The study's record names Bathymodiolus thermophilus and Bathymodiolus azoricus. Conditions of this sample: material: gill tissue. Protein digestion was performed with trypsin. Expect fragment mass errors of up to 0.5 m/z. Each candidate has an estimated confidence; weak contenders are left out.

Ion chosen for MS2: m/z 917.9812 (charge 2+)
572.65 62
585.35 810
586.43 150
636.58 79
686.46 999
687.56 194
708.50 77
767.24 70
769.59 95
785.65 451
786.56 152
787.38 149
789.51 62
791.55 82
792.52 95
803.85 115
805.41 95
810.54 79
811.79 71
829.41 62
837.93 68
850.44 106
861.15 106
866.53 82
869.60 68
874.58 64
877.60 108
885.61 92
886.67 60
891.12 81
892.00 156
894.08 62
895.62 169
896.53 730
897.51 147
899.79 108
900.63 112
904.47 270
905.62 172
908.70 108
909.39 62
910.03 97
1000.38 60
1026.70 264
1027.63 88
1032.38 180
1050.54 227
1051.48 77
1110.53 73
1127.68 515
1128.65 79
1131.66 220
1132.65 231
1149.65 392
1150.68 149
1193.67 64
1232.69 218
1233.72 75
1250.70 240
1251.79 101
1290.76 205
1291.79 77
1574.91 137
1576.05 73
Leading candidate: VSETQYTIQVTPNLGGK 0.90
Molecular formula: C80H131N21O28; Theoretical neutral mass: 1833.9472 Da; Error: +0.3 ppm; Matched intensity: 71%
What each peak is: y7 (686.46) | y6 (585.35) | y9-NH3 (896.53) | y11 (1127.68) | y8 (785.65) | b10 (1149.65) | b8-H2O (904.47) | y10 (1026.70) | b11 (1250.70) | b10-NH3 (1132.65) | b9 (1050.54) | b10-H2O (1131.66) | b11-H2O (1232.69) | y12 (1290.76) | y7 M+1 (687.56) | b8-H2O M+1 (905.62) | y8 M+1 (786.56) | y6 M+1 (586.43) | b10 M+1 (1150.68) | y9-NH3 M+1 (897.51) | b14 (1574.91) | b11 M+1 (1251.79) | b7-NH3 (792.52) | y10 M+1 (1027.63) | b7-H2O (791.55) | y11 M+1 (1128.65) | b6 (708.50) | b9 M+1 (1051.48) | y12 M+1 (1291.79) | b14 M+1 (1576.05)